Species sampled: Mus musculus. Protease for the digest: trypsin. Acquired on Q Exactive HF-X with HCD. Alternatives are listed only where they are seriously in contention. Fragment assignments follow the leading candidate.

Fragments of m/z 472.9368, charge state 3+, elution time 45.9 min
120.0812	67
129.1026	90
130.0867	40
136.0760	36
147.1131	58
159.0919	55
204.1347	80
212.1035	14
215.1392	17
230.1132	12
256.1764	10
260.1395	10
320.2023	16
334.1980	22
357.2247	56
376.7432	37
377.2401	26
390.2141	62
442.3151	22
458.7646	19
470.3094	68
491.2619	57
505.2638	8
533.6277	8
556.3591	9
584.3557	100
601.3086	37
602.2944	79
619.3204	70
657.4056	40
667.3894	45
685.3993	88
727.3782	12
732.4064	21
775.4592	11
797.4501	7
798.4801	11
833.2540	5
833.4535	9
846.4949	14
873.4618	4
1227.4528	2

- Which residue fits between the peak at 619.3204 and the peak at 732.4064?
  They sit 113.0860 apart, and that matches leucine or isoleucine (L/I) (residue mass 113.0841).

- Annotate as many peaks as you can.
  147.11 y1, 204.13 y2, 390.21 y3, 491.26 y4, 619.32 y5, 732.41 y6, 833.45 y7, 256.18 b2, 357.22 b3, 470.31 b4, 584.36 b5, 685.40 b6, 798.48 b7, 129.10 y1-H2O, 130.09 y1-NH3, 601.31 y5-H2O, 602.29 y5-NH3, 667.39 b6-H2O, 334.20 b6-H2O 2+, 442.32 a4, 556.36 a5, 657.41 a6, 212.10 QT-H2O internal, 215.14 TL internal, 230.11 QT internal, 159.09 Imm-W

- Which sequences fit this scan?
  RVTLNTLQTWGK [99%]

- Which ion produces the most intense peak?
  The peak at m/z 584.3557 belongs to b5, i.e. the first 5 residues (RVTLN), charge 1+.